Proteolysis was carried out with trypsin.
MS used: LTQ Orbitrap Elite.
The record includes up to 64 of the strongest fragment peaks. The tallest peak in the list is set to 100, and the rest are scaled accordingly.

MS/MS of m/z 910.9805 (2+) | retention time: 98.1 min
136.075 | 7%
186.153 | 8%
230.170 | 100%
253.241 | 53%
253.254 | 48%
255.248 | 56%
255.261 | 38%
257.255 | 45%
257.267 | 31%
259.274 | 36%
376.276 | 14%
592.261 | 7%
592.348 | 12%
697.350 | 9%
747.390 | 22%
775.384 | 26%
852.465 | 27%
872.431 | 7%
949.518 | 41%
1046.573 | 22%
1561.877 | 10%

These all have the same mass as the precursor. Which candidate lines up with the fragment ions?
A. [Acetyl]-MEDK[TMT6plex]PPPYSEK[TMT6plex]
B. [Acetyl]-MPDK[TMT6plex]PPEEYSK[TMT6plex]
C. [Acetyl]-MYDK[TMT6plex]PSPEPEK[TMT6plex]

Final answer: A, [Acetyl]-MEDK[TMT6plex]PPPYSEK[TMT6plex]. Tally of matched b and y ions: 7 for A, 1 for B and 1 for C.

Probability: 0.99
Labelled peaks:
136.075 → imm. Y
230.170 → cleaved tag
376.276 → y1
592.348 → y3
747.390 → a4
775.384 → b4
852.465 → y5
872.431 → b5
949.518 → y6
1046.573 → y7